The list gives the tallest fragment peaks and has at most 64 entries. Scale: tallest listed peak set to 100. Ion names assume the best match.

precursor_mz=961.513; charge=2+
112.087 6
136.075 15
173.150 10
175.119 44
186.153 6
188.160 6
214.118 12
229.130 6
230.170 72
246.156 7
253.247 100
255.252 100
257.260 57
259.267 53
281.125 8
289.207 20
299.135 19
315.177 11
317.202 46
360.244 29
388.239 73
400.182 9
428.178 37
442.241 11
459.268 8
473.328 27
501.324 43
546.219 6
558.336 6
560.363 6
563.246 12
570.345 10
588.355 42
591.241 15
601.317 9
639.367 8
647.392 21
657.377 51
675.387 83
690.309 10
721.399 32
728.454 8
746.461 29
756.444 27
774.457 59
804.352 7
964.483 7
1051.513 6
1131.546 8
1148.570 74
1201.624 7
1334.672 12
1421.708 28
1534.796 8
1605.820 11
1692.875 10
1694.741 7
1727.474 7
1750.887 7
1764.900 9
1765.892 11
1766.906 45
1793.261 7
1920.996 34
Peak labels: 175.119 y1, 246.156 y2, 459.268 y4, 558.336 y5, 721.399 y6, 964.483 y8, 1051.513 y9, 1148.570 y10, 1334.672 y12, 1421.708 y13, 1534.796 y14, 1605.820 y15, 317.202 b1, 388.239 b2, 501.324 b3, 588.355 b4, 675.387 b5, 774.457 b6, 1201.624 b10, 229.130 y2-NH3, 442.241 y4-NH3, 1131.546 y10-NH3, 570.345 b4-H2O, 657.377 b5-H2O, 756.444 b6-H2O, 289.207 a1, 360.244 a2, 473.328 a3, 560.363 a4, 647.392 a5, 746.461 a6, 214.118 internal VN, 281.125 internal PSN-H2O, 299.135 internal PSN, 428.178 internal PSNE, 591.241 internal PSNEY, 690.309 internal PSNEYV, 112.087 R-NH3 immonium, 136.075 Y immonium, 230.170 whole tag
Ranking:
1. [TMT6plex]-SALSSVPSNEYVNVAR (secure, 99%)
PTMs: a TMT 6/10/11-plex tag on the N-terminus
Theoretical neutral mass: 1921.0108 Da
Matched intensity: 66%
Organism: Pisum sativum
Neutral mass: 1921.011 Da
Order taken from the database: N9-E10, N13-V14

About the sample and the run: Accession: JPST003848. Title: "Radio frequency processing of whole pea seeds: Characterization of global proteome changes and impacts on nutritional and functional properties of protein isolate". The material is from Lathyrus oleraceus subsp. oleraceus. Sample details: material: seed protein isolate. The proteins underwent trypsin digestion. Data were collected on Q Exactive.